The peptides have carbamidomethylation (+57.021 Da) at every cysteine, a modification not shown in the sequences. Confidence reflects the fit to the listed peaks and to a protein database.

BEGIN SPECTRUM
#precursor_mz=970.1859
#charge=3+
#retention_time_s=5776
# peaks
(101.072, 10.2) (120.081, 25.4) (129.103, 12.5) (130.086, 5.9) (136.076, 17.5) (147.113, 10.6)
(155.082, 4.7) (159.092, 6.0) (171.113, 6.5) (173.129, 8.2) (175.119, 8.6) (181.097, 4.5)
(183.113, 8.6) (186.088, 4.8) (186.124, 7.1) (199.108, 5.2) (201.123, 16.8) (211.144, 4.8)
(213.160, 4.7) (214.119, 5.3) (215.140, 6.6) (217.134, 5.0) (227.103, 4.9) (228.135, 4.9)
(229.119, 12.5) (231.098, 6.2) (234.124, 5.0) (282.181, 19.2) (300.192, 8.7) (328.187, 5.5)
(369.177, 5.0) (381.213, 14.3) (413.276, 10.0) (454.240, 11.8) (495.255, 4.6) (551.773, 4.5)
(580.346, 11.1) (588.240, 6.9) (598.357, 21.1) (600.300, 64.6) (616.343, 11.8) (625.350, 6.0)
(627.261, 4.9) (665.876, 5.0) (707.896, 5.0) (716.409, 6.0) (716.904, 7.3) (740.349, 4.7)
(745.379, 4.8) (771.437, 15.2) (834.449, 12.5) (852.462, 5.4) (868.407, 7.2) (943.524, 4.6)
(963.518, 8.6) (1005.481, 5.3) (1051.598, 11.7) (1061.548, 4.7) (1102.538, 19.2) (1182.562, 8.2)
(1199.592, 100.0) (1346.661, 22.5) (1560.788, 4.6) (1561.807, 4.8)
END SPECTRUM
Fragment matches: 101.072 -> imm Q | 120.081 -> imm F | 129.103 -> y1-H2O | 130.086 -> y1-NH3 | 147.113 -> y1 | 171.113 -> internal LG | 173.129 -> a2 | 181.097 -> internal PT-H2O | 183.113 -> b2-H2O | 186.088 -> internal GQ | 199.108 -> internal PT | 201.123 -> b2 | 213.160 -> internal VL | 215.140 -> internal TL | 282.181 -> b3-H2O | 300.192 -> b3 | 369.177 -> internal PPSS | 413.276 -> b4 | 454.240 -> internal GQPK(carb) | 551.773 -> y10^2 | 580.346 -> b6-H2O | 598.357 -> b6 | 600.300 -> y11^2 | 616.343 -> b12-H2O^2 | 625.350 -> b12^2 | 627.261 -> internal PPSSEE | 665.876 -> b13-H2O^2 | 716.409 -> b14-H2O^2 | 943.524 -> b18-H2O^2 | 1005.481 -> y9 | 1051.598 -> b10 | 1102.538 -> y10 | 1182.562 -> y11-NH3 | 1199.592 -> y11 | 1346.661 -> y12 | 1560.788 -> y14
Suggested sequence: VTVLGQPK(carb)ANPTVTLFPPSSEELQANK (confidence 0.90)
Modified residues: carbamylation on K8; Theoretical neutral mass: 2907.5342 Da; Intensity explained: 71%; Cleavages seen: 12 of 26; Measured neutral mass: 2907.536 Da; Stretches of unproven order: V1-T2, G5-Q6, P7-N10, P11-T12, T14-L15, S19-N26

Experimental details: In terms of species, the sample is from Homo sapiens. Sample details: material: saliva; clinical group: healthy; fraction: 2. Protease for the digest: trypsin. Fragmented by HCD.